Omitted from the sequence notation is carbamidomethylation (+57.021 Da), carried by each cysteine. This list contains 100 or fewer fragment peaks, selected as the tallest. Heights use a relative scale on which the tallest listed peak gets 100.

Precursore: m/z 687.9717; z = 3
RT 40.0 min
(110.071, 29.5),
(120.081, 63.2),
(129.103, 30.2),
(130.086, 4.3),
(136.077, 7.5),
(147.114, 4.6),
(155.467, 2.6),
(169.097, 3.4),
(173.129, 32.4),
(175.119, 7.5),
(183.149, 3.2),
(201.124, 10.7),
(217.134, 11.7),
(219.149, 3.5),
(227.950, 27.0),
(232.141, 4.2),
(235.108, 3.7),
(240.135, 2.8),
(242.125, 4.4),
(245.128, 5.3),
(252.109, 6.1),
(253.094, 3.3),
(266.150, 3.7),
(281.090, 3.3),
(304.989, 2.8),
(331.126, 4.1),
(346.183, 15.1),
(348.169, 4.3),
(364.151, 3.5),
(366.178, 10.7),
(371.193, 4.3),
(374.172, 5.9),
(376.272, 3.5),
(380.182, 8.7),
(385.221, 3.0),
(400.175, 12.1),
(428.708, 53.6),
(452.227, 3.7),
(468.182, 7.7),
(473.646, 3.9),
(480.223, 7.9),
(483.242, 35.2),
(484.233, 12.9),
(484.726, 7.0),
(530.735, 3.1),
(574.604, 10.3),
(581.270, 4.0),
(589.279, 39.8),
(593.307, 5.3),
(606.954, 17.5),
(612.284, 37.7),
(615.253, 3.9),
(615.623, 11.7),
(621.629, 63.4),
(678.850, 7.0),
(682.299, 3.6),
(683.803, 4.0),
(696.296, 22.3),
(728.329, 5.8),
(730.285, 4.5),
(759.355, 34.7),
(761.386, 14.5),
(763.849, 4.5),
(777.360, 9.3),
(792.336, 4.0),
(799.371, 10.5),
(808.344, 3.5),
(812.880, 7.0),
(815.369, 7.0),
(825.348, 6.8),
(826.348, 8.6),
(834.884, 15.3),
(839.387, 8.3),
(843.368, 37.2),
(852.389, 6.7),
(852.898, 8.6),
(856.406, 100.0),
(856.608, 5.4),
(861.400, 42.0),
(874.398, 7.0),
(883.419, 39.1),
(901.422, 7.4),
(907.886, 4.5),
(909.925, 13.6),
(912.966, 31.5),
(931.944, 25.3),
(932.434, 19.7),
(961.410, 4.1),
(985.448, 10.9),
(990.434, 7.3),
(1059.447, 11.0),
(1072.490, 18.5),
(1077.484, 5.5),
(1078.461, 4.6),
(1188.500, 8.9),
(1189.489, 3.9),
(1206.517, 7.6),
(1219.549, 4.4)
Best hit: LDHNTDFFSEPFEHNGR
Confidence: 99%
Lower-ranked matches: none close
Modifications: none | Chemical formula: C91H124N26O30 | Monoisotopic mass: 2060.8977 Da | Precursor error: -2.1 ppm | Bond coverage: 14 of 16 | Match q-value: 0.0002 | Neutral mass: 2060.893 Da | Stretches of unproven order: L1-H3
Peaks accounted for:
* 110.071 = imm(H)
* 120.081 = imm(F)
* 175.119 = y(1)
* 201.124 = a(2)
* 217.134 = PF-28 internal
* 232.141 = y(2)
* 235.108 = FS internal
* 242.125 = y(4)^2
* 245.128 = PF internal
* 252.109 = HN internal
* 253.094 = DH internal
* 331.126 = NTD internal
* 346.183 = y(3)
* 348.169 = b(3)-18
* 364.151 = TDF internal
* 366.178 = b(3)
* 374.172 = EPF internal
* 380.182 = y(6)^2
* 428.708 = y(7)^2
* 452.227 = a(4)
* 468.182 = DHNT internal
* 480.223 = b(4)
* 483.242 = y(4)
* 581.270 = b(5)
* 612.284 = y(5)
* 682.299 = parent-17^3
* 683.803 = y(11)^2
* 696.296 = b(6)
* 759.355 = y(6)
* 815.369 = a(7)
* 825.348 = b(7)-18
* 826.348 = b(7)-17
* 839.387 = y(7)-17
* 843.368 = b(7)
* 856.406 = y(7)
* 985.448 = y(8)
* 990.434 = b(8)
* 1059.447 = b(9)-18
* 1072.490 = y(9)
* 1188.500 = b(10)-18
* 1189.489 = b(10)-17
* 1206.517 = b(10)
* 1219.549 = y(10)

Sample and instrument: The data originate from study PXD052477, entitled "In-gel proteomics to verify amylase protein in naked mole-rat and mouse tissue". Species listed for the study: Mus musculus and Heterocephalus glaber. Sample conditions: extract: in-gel tryptic digest. Proteolysis was carried out with trypsin. Fragmentation: HCD; instrument: Orbitrap Exploris 480.